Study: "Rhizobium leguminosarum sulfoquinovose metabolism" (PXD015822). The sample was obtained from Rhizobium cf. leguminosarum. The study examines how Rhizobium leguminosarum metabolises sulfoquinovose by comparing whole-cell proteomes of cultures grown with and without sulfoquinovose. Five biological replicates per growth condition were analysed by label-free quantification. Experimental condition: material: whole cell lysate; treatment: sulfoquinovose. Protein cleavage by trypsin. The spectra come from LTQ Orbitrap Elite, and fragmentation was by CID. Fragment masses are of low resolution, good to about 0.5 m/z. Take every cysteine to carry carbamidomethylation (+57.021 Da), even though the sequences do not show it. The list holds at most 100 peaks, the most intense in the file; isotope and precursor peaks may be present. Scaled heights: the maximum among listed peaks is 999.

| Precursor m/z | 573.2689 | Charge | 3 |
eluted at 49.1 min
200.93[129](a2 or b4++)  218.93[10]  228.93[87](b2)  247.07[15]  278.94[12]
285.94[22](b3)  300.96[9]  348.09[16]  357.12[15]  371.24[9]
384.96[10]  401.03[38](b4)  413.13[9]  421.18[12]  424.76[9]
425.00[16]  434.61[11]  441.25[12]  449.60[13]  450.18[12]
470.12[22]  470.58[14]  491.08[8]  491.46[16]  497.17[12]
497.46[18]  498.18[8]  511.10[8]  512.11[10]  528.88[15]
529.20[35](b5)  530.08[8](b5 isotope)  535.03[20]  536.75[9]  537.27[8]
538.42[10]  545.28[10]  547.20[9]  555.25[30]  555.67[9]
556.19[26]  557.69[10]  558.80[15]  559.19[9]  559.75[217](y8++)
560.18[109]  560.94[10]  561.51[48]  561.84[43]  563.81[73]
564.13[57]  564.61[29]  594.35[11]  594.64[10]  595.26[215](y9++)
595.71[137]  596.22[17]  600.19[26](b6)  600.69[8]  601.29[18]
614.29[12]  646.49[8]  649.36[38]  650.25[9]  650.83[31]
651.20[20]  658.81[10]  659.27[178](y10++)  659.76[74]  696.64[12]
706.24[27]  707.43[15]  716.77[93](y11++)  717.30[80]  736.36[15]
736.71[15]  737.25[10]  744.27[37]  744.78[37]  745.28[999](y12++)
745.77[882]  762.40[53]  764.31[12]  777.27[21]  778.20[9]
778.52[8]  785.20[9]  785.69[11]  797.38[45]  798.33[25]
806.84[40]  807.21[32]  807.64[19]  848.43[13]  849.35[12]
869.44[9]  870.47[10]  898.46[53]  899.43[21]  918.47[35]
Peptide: DLGDQAPEYDRPWR 0.90
Calculated mass: 1716.7856 Da; Share of listed intensity explained: 42%; Backbone bonds with an ion: 5 of 13